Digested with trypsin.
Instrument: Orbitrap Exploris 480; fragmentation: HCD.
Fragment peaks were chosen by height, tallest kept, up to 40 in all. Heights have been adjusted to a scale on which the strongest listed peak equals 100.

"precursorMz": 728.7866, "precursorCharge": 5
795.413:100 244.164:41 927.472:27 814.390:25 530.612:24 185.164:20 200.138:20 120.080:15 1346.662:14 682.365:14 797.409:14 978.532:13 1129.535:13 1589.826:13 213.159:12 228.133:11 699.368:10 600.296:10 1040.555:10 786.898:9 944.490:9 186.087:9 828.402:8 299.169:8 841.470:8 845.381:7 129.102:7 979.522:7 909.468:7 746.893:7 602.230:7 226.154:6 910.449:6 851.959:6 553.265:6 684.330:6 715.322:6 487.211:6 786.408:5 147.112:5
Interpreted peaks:
mz,ion
147.112,y1 +K
244.164,y2 +P
841.470,y7
978.532,y8 +H
682.365,y12^2+
746.893,y13^2+ +E
1589.826,y14 +P
795.413,y14^2+
530.612,y14^3+
851.959,y15^2+ +I
944.490,y17^2+ +AN
213.159,b2 +IV
600.296,b6
699.368,b7 +V
814.390,b8 +D
927.472,b9 +I
1040.555,b10 +I
129.102,y1-H2O
226.154,y2-H2O
786.408,y14-H2O^2+
786.898,y14-NH3^2+
909.468,b9-H2O
910.449,b9-NH3
185.164,a2
186.087,int(AN)
299.169,int(LAN)
ID: IVSGENVDIIVGNSLELANIPEGTNIHNIELQPK, 0.90
Mods: none
Formula: C159H263N43O54
Explained intensity: 75%
Backbone bonds with an ion: 15 of 33
Likely co-fragmented peptide: NLDVGANIFIGNLDPEIDEK, 3+, precursor 729.36. Ions: b2 228.133, b7 684.330, b8 797.409, y7 845.381, y10 1129.535